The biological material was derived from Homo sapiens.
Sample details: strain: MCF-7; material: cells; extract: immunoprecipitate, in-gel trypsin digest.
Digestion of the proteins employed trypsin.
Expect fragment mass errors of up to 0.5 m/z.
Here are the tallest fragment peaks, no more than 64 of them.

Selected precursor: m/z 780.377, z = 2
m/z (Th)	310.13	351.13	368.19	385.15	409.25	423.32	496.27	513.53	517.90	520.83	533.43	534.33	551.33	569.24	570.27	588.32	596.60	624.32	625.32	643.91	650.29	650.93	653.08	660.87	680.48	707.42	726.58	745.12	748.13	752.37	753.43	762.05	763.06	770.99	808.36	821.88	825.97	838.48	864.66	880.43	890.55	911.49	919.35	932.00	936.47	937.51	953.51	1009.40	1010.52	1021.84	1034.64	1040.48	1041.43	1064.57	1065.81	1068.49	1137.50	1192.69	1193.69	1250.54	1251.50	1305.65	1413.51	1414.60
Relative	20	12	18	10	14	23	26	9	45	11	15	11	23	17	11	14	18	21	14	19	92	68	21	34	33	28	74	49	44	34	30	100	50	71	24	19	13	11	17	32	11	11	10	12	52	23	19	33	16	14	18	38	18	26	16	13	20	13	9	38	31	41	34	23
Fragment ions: 310.13 is y2 +YK; 423.32 is y3 +L; 551.33 is y4 +Q; 680.48 is y5 +E; 808.36 is y6 +Q; 936.47 is y7 +Q; 1064.57 is y8 +Q; 1192.69 is y9 +Q; 660.87 is y10²⁺ +Q; 368.19 is b3 +(-17.03)-QQQ; 496.27 is b4 +Q; 624.32 is b5 +Q; 752.37 is b6 +Q; 880.43 is b7 +Q; 1009.40 is b8 +E; 1137.50 is b9 +Q; 1250.54 is b10 +L; 1413.51 is b11 +Y; 351.13 is b3-NH3; 937.51 is y7+i; 1010.52 is b8+i; 1193.69 is y9+i; 1251.50 is b10+i; 1414.60 is b11+i
Ranking:
1. (-17.03)-QQQQQQQEQLYK - very high
PTMs: cyclisation to pyroglutamate on the N-terminus
Elemental formula: C66H102N20O24
Theoretical neutral mass: 1558.7376 Da
Bonds covered: 10 of 11
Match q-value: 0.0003
Protein's organism: Homo sapiens
Precursor neutral mass: 1558.739 Da
Order not shown by the fragments: Q1-Q2